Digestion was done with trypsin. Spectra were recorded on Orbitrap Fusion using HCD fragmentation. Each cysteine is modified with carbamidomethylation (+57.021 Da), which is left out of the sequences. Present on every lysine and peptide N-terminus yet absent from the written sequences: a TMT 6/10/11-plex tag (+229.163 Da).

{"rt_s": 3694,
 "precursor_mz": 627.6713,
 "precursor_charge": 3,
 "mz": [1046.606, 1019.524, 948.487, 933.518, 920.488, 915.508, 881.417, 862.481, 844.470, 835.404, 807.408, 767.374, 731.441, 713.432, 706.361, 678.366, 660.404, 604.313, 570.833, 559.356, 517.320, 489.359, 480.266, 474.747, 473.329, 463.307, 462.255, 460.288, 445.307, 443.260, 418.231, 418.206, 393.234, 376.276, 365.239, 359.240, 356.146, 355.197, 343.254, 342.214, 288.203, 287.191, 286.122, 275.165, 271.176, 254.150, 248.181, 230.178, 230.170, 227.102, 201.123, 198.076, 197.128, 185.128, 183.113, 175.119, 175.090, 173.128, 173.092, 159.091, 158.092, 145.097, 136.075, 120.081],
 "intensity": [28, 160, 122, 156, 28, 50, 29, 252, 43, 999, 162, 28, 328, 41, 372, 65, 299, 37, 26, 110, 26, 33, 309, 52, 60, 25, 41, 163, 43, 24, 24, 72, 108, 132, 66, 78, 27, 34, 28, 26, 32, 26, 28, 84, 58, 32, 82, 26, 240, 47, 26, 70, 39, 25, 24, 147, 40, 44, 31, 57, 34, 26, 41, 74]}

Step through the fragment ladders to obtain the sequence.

Neutral mass 1879.992 Da (precursor m/z 627.6713, 3+).

In the y series, reading runs from the C-terminus and begins at water plus a proton (19.018):
y1 175.119: +156.101 = R
y2 288.203: +113.084 = L/I
y3 359.240: +71.037 = A
y4 460.288: +101.048 = T
y5 559.356: +99.068 = V
y6 660.404: +101.048 = T
y7 731.441: +71.037 = A
y8 862.481: +131.040 = M
y9 933.518: +71.037 = A
y10 1046.606: +113.088 = L/I
The last y ion falls 834.39 short of MH+, which corresponds to a gap, not read here

b ladder from the N-terminus, baseline proton = 1.007:
b1 393.234: +392.227 = Y with the terminal +229.16
b2 480.266: +87.032 = S
b4 706.361: +226.095 = a gap (could be E + P, in either order)
b5 835.404: +129.043 = E
b6 948.487: +113.083 = L/I
b7 1019.524: +71.037 = A

These steps get as far as YS<gap 226.095>ELAMATVTALR, leaving the gaps open. Mass does not tell L from I, so L stands for either.

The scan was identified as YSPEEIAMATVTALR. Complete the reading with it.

Gap 226.095 -> PE (226.095)
Whole peptide: calculated 1879.992 Da, measured 1879.992.

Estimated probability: 0.99
What each peak is:
ion	m/z
Imm-Y	136.075
int AT-CO	145.097
y1-NH3	158.092
int AT	173.092
int TV-CO	173.128
y1	175.119
int TV-H2O	183.113
int IA	185.128
int TV	201.123
int PE	227.102
intact tag	230.170
y2-NH3	271.176
y2	288.203
y3-NH3	342.214
int PEE	356.146
y3	359.240
a1	365.239
b1	393.234
y4-NH3	443.260
y4	460.288
b2-H2O	462.255
b2	480.266
y5	559.356
y6	660.404
a4	678.366
b4	706.361
y7-H2O	713.432
y7	731.441
a5	807.408
b5	835.404
y8-H2O	844.470
y8	862.481
y9-H2O	915.508
a6	920.488
y9	933.518
b6	948.487
b7	1019.524
y10	1046.606